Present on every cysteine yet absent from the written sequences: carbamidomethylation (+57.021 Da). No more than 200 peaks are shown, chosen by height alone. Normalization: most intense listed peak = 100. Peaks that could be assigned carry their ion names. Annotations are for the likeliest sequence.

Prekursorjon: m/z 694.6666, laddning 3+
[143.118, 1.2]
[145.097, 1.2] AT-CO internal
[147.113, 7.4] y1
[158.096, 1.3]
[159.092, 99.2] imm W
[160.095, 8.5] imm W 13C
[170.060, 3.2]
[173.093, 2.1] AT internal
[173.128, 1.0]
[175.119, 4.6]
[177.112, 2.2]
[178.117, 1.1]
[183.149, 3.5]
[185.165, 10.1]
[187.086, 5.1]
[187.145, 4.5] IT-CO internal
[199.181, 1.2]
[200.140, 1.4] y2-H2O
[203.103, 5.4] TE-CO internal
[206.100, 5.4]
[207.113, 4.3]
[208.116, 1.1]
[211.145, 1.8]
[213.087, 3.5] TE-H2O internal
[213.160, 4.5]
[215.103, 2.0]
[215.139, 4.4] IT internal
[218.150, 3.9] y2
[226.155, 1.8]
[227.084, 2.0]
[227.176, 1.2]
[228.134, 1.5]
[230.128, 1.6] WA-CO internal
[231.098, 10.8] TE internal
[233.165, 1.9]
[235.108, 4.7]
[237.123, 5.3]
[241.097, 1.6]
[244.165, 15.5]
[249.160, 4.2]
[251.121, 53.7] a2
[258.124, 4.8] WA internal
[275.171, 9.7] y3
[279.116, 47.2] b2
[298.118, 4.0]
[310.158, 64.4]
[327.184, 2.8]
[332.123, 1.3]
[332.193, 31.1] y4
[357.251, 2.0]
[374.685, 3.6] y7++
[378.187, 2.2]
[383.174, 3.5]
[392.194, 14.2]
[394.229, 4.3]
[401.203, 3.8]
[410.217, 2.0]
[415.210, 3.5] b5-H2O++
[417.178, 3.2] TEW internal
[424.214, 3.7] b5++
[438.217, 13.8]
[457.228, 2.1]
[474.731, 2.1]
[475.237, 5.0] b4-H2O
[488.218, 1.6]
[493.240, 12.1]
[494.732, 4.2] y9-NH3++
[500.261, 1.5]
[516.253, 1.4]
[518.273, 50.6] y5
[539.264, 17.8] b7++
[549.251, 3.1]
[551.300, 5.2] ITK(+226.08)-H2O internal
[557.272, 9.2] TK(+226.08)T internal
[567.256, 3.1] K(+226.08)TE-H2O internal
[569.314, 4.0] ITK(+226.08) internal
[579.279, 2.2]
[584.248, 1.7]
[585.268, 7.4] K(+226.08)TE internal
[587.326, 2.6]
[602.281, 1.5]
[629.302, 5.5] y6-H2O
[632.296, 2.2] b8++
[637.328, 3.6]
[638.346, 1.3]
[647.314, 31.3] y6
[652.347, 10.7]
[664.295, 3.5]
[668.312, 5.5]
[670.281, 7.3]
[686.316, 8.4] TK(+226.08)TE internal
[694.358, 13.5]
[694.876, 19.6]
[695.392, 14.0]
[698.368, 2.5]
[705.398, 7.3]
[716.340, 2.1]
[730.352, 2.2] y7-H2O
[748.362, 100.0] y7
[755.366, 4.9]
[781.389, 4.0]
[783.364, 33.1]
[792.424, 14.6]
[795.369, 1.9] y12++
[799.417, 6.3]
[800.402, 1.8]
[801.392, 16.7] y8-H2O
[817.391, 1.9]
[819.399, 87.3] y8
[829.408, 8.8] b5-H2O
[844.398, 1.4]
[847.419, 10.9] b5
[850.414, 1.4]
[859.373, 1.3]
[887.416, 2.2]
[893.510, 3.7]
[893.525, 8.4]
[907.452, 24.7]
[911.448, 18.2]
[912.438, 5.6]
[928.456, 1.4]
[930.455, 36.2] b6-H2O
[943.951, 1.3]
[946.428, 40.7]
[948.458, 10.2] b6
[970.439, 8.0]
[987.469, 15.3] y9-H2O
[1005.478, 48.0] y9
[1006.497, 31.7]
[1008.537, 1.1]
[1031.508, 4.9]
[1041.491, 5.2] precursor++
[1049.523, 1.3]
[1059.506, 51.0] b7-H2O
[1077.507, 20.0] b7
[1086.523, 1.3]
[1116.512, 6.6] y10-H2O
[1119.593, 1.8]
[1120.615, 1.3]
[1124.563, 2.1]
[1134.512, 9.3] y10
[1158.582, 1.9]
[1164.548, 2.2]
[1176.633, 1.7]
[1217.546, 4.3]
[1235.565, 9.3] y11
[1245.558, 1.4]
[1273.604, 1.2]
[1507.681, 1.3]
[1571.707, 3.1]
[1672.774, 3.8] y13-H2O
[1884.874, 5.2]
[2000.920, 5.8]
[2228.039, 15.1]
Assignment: MFITK(+226.08)TEWATEWGGAK
Estimated probability: 90%
Other candidates: n/a
Modifications: biotinylation on K5; Elemental formula: C96H140N22O26S2; Monoisotopic mass: 2080.9751 Da; Precursor error: +1.4 ppm; Explained intensity: 60%; Backbone bonds with an ion: 13 of 15; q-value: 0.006; Residues whose order the peaks leave open: M1-F2, I3-T4

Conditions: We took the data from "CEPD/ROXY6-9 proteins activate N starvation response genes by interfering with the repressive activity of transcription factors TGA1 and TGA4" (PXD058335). Derived from Arabidopsis thaliana. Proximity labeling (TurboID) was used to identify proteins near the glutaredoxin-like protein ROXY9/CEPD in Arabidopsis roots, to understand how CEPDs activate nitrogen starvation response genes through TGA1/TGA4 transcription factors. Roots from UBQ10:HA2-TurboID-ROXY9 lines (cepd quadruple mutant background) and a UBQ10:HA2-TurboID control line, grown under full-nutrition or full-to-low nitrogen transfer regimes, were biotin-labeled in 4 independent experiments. Sample details: strain: Col-0; material: root; treatment: biotin 150 µM, 1 h; extract: streptavidin pull-down of biotinylated proteins. Digestion protease: trypsin. MS used: Q Exactive HF. Processing: isotope clusters collapsed and converted to charge 1; other peaks left as measured.